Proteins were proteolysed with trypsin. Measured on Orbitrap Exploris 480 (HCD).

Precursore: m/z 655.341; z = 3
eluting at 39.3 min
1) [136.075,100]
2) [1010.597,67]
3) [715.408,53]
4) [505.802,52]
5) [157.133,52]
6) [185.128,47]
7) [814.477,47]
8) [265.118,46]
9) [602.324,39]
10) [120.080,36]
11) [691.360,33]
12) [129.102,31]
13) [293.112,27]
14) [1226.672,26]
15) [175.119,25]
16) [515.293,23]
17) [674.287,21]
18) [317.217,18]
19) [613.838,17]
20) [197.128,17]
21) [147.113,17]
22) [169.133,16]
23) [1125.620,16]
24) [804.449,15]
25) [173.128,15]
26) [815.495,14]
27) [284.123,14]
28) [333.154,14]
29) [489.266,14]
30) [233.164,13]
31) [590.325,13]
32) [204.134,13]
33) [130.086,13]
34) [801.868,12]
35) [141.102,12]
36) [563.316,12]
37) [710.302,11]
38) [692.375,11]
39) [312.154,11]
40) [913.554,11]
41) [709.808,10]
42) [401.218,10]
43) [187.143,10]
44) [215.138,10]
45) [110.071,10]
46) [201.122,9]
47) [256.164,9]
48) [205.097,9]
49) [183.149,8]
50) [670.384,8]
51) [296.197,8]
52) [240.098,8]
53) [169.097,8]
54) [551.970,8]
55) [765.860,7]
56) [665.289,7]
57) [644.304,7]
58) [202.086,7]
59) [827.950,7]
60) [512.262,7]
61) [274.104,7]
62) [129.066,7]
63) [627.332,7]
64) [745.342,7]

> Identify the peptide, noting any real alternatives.
YEQGFITDPVVLSPKDR - very high, 99%

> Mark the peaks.
Imm-F (120.080), Imm-Y (136.075), internal PV-CO (169.133), internal LS-CO (173.128), y1 (175.119), internal IT-CO (187.143), internal PV (197.128), internal LS (201.122), internal GF (205.097), internal IT (215.138), a2 (265.118), b2 (293.112), internal PVV (296.197), internal DPV (312.154), internal QGF (333.154), y3-NH3 (401.218), y9++ (505.802), y4 (515.293), y10++ (563.316), y5 (602.324), y11++ (613.838), y12++ (670.384), y6 (715.408), y7 (814.477), y9 (1010.597), y10 (1125.620), y11 (1226.672)
Looks chimeric with: ALAPADLMEHHSGSQGPLLTTGDLGK [z=4] - y1 (147.113), b2 (185.128), y2 (204.134), b3 (256.164), y3 (317.217), y5 (489.266), y7 (691.360), y8 (804.449)